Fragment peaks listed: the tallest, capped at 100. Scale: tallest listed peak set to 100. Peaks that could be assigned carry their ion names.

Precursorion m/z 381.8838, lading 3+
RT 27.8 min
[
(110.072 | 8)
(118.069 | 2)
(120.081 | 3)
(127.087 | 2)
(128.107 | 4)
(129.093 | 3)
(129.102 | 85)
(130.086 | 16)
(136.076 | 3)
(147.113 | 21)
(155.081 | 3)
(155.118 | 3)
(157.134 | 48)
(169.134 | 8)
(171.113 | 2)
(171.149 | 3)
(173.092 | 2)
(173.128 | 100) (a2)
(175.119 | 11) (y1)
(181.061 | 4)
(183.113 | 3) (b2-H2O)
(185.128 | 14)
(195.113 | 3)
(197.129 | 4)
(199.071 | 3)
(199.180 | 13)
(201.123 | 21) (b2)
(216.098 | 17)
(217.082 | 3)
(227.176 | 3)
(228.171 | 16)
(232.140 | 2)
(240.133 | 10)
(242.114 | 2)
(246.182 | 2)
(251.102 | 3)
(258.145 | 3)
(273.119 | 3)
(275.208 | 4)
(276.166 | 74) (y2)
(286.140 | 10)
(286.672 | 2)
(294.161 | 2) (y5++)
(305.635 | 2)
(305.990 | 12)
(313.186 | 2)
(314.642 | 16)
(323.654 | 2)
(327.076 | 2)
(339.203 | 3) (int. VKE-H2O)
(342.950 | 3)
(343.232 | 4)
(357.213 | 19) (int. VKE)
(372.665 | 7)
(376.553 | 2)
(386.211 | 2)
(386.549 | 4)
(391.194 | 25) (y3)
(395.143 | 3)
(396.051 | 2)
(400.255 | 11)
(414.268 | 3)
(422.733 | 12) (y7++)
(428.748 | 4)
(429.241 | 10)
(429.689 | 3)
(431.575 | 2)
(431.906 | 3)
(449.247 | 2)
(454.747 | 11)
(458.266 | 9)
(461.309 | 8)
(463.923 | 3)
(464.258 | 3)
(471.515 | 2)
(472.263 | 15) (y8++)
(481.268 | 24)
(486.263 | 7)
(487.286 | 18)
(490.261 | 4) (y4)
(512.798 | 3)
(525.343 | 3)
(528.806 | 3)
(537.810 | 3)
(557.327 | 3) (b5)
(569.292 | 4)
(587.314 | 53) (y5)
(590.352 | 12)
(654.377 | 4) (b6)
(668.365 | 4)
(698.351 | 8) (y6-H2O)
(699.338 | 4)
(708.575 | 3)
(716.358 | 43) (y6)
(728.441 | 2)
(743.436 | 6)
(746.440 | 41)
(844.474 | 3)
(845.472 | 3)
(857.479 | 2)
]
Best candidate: TVVKEPVDTR 0.99
Modifications: none | Elemental formula: C49H86N14O17 | Explained intensity: 39% | Bonds covered: 8 of 9 | From protein: Histone-lysine N-methyltransferase SETD2 (SETD2, Q9BYW2) | Protein positions: 773-782 | Order taken from the database: T1-V2

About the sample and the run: Organism: Homo sapiens. The proteins underwent trypsin digestion. Peptides were fragmented with HCD.